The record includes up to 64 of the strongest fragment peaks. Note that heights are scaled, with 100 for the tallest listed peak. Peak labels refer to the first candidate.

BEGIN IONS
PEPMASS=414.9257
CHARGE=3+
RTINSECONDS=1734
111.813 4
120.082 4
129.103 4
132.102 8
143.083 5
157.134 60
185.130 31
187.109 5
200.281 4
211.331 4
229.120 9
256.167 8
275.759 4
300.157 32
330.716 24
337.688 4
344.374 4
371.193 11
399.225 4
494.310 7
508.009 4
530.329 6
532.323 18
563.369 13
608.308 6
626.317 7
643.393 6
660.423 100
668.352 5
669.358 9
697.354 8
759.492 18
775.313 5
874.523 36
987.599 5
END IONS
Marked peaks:
563.369	y4
660.423	y5
330.716	y5++
759.492	y6
874.523	y7
987.599	y8
494.310	y8++
185.130	b2
256.167	b3
129.103	y1-H2O
643.393	y5-NH3
157.134	a2
143.083	AA internal
229.120	ID internal
300.157	AID internal
371.193	AAID internal
399.225	AIDV internal
120.082	F immonium
Match: LAAIDVPFLRK [99%]
Error: +4.6 ppm | Cleavages seen: 6 of 10 | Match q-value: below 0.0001 | Protein match: HD/PDEase domain protein (DEACI_0302, A0A8S0XAC0) | Protein positions: 128-138 | Protein's organism: Acididesulfobacillus acetoxydans

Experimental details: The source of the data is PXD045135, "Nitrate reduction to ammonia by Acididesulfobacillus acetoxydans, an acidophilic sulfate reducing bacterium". The origin of the sample is Acididesulfobacillus acetoxydans. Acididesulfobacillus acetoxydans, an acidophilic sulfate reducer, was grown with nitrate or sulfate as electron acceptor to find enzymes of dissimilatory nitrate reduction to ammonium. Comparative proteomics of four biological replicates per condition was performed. Proteins were subjected to digestion with trypsin. MS/MS on Orbitrap Exploris 480, fragmentation by HCD.